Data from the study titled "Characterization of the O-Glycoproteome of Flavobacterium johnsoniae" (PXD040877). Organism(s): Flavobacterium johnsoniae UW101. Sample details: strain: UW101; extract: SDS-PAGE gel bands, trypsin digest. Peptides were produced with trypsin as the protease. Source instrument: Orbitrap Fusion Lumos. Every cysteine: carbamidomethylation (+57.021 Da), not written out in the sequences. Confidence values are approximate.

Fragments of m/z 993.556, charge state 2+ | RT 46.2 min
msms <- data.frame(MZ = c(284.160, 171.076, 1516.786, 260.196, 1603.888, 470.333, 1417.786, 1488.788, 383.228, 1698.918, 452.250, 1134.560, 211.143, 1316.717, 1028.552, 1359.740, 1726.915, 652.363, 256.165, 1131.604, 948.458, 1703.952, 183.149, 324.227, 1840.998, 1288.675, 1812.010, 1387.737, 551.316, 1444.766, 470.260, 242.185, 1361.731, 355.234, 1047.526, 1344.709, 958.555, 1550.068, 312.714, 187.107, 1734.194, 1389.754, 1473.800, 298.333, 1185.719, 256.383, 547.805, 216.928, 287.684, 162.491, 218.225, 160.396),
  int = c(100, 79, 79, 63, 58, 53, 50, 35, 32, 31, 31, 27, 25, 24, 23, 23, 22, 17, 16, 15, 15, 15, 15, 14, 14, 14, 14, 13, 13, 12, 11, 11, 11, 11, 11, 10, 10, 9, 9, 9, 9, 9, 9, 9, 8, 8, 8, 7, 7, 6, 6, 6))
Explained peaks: 171.076 b2 | 183.149 int(PI-CO) | 187.107 int(VS) | 211.143 int(PI) | 242.185 y2-H2O | 256.165 a3 | 260.196 y2 | 284.160 b3 | 324.227 int(PIL) | 355.234 a4 | 383.228 b4 | 452.250 b5-H2O | 470.260 b5 | 470.333 y4 | 551.316 b6-H2O | 652.363 b7-H2O | 958.555 y8 | 1028.552 b10 | 1288.675 b12 | 1359.740 a13 | 1387.737 b13 | 1417.786 y12 | 1488.788 a14 | 1516.786 b14 | 1603.888 y14 | 1698.918 a16 | 1726.915 b16
Peptide call: [Delta:H(2)C(2)]-SGLVSVTMARPYVEPILK (85%)
Theoretical neutral mass: 1985.1020 Da
Protein match: Periplasmic chaperone PpiD (Fjoh_1415, A5FK18)